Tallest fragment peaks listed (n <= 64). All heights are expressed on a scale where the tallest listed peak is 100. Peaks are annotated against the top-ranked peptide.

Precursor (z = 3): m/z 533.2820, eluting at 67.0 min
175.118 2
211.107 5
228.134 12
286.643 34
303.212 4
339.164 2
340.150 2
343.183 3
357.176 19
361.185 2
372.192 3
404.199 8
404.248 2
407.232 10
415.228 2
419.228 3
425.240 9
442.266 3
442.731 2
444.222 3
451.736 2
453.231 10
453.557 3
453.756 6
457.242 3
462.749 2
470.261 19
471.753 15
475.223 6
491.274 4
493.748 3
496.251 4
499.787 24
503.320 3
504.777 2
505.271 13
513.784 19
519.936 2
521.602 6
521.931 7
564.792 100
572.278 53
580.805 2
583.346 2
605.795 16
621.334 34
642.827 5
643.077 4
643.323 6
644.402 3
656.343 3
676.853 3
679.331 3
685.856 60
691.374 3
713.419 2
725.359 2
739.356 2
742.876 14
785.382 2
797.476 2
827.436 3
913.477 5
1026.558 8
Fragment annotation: y1+ +R 175.118, y3+ +AD 361.185, y4+ +N 475.223, y5+ +P 572.278, y5++ 286.643, y6++ +L 343.183, y7++ +K 407.232, y8++ +E 471.753, y9++ +W 564.792, y10++ +I 621.334, y11++ +E 685.856, y12++ +N 742.876, b2+ +LN 228.134, b3+ +E 357.176, b4+ +I 470.261, b5+ +W 656.343, b6+ +E 785.382, b7+ +K 913.477, b7++ 457.242, b8+ +L 1026.558, b8++ 513.784, y8-H2O++ 462.749, y11-H2O++ 676.853, b2-NH3+ 211.107, b3-H2O+ 339.164, b3-NH3+ 340.150, b4-NH3+ 453.231, b8-H2O++ 504.777, b8-NH3++ 505.271, a4+ 442.266, int. WEK 444.222
Possible identities:
#1 LNEIWEKLPNADR - 0.99
Monoisotopic mass: 1596.8260 Da
Precursor mass error: -1.1 ppm
Measured neutral mass: 1596.824 Da

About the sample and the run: Experimental condition: organism: acid mine drainage microbial community; material: biofilm; time: time point 0; setting: laboratory bioreactor, 40 °C, aerobic. Peptides were generated by digestion with trypsin. Data were collected with CID fragmentation on LTQ Orbitrap Velos.